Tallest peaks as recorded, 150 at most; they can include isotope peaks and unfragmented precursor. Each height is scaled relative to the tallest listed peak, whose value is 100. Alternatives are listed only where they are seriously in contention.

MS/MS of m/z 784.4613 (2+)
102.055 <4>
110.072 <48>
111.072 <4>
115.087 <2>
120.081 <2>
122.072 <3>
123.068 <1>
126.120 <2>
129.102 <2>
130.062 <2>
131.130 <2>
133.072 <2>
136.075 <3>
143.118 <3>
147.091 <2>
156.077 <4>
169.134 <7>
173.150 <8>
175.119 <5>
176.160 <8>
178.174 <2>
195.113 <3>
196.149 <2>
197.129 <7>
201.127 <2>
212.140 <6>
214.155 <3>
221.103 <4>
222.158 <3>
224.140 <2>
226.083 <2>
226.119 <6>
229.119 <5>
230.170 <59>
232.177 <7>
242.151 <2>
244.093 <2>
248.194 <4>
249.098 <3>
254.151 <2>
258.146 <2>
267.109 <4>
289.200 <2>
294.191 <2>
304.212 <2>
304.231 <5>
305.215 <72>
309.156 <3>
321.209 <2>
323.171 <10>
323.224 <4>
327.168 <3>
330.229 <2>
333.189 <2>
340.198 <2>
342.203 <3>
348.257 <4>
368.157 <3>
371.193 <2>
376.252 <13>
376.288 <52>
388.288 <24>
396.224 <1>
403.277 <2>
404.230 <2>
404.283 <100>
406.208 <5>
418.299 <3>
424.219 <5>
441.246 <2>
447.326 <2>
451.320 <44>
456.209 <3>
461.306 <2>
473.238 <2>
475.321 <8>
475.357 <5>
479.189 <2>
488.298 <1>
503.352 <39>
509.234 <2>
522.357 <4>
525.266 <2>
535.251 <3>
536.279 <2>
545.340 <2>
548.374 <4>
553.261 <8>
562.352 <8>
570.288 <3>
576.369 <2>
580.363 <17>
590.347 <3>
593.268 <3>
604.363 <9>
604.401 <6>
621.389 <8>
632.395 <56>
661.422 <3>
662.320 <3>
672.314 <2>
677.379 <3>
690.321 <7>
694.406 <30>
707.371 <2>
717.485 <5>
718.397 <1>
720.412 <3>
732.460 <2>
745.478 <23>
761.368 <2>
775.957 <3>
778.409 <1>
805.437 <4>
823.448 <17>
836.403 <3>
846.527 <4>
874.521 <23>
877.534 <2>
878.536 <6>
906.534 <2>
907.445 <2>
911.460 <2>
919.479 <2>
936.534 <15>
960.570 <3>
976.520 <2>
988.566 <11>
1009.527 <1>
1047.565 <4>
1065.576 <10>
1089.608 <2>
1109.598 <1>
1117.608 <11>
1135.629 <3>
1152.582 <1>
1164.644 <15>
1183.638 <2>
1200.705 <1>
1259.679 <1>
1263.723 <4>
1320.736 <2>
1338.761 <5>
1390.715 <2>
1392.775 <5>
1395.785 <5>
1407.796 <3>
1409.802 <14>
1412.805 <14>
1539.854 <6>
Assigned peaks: 102.055 imm E, 126.120 reporter ion, 131.130 reporter ion, 226.083 internal EN-H2O, 229.119 internal VE, 244.093 internal EN, 305.215 tag ion, 342.203 internal VEL, 376.288 a1, 404.283 b1, 451.320 y1, 475.357 a2, 503.352 b2, 562.352 y2-H2O, 580.363 y2, 604.401 a3, 632.395 b3, 677.379 y3-NH3, 694.406 y3, 717.485 a4, 745.478 b4, 775.957 prec-NH3++, 805.437 y4-H2O, 823.448 y4, 846.527 a5, 874.521 b5, 936.534 y5, 960.570 a6, 988.566 b6, 1047.565 y6-H2O, 1065.576 y6, 1089.608 a7, 1117.608 b7, 1164.644 y7
What it could be:
1) [TMTpro]-VVELENEK[TMTpro]: 99%
Molecular formula: C57[13C]14H120N12[15N]4O22; Calculated mass: 1566.9114 Da; Error: -2.1 ppm; Explained intensity: 53%; Backbone bonds with an ion: 7 of 7; From protein: Golgin subfamily B member 1 (GOLGB1, Q14789); Species: Homo sapiens; Observed mass: 1566.908 Da; Stretches of unproven order: none

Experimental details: The sample material stems from Homo sapiens. The study profiled the effects of 46 drugs and 8 tool compounds with different levels of liver-injury concern on the secretome of HepaRG hepatocyte-like cells, using TMT-based proteomics. Intracellular thermal proteome profiling was used to link dysregulated mechanisms to extracellular markers. Conditions of this sample: strain: HepaRG. The digest was prepared with trypsin.